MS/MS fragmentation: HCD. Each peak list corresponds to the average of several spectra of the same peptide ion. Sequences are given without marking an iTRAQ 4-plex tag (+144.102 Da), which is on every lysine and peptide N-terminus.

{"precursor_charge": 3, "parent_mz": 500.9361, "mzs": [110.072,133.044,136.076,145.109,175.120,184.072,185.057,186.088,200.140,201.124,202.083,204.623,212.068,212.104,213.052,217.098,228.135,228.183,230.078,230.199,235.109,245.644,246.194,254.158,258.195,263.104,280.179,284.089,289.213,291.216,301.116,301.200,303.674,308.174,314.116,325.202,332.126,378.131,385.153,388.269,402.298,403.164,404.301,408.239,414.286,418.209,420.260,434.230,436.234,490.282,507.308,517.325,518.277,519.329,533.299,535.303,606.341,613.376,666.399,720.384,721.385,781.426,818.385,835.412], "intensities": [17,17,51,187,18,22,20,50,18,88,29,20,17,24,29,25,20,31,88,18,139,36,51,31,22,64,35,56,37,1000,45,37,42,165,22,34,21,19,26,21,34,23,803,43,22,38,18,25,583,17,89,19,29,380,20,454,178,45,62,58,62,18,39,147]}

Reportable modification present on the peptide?
No, none to report.

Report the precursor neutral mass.
Neutral mass = 3 × (m/z − 1.00728) = 1499.786 Da.

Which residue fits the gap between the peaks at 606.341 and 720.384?
The residue mass of asparagine (N) is 114.043, which matches the gap of 114.043.

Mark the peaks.
y1 +K = 291.216; y2 +I = 404.301; y3 +D = 519.329; y4 +F = 666.399; y5 +D = 781.426; b1 +Y = 308.174; b2 +Q = 436.234; b3 +V = 535.303; b4 +A = 606.341; b5 +N = 720.384; b6 +D = 835.412; b3-NH3 = 518.277; b6-NH3 = 818.385; a1 = 280.179; a2 = 408.239; a3 = 507.308; internal AN = 186.088; internal QV-CO = 200.140; internal ND-CO = 202.083; internal QV = 228.135; internal ND = 230.078; internal DF-CO = 235.109; internal DF = 263.104; internal AND = 301.116; internal DFD = 378.131; immonium Y = 136.076; intact tag = 145.109

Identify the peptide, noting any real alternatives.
{"YQVANDFDIK": "confident"}

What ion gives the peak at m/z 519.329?
That peak, m/z 519.329, is y3: the last 3 residues (DIK), charge 1+.

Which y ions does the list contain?
y1, y2, y3, y4 and y5.

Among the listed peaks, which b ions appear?
b1, b2, b3, b4, b5 and b6.